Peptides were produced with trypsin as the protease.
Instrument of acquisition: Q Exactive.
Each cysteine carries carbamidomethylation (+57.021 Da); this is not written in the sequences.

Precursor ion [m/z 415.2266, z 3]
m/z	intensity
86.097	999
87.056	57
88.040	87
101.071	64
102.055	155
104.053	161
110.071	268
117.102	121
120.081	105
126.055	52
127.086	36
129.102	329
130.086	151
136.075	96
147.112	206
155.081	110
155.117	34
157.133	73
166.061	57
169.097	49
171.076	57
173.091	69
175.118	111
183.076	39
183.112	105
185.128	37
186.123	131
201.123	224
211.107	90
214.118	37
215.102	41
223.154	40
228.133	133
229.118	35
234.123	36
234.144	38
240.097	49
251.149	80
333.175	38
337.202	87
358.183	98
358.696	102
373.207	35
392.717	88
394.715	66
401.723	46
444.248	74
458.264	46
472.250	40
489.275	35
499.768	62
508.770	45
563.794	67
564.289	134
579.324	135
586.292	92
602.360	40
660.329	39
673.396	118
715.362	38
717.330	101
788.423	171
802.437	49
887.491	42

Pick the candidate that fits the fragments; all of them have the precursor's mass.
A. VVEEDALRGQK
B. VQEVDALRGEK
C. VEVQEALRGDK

B, namely VQEVDALRGEK.

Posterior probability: 99%
Peak annotations:
y1 147.112
y3 333.175
y4 489.275
y5 602.360
y6 673.396
y6 2+ 337.202
y7 788.423
y7 2+ 394.715
y8 887.491
y8 2+ 444.248
y9 2+ 508.770
b2 228.133
y1-H2O 129.102
y1-NH3 130.086
y4-NH3 472.250
y9-H2O 2+ 499.768
y10-H2O 2+ 563.794
y10-NH3 2+ 564.289
b2-NH3 211.107
internal-AL-CO 157.133
internal-AL 185.128
internal-EV-CO 201.123
internal-VD 215.102
internal-EV 229.118
Imm-L/I 86.097
Imm-D 88.040
Imm-Q 101.071
Imm-E 102.055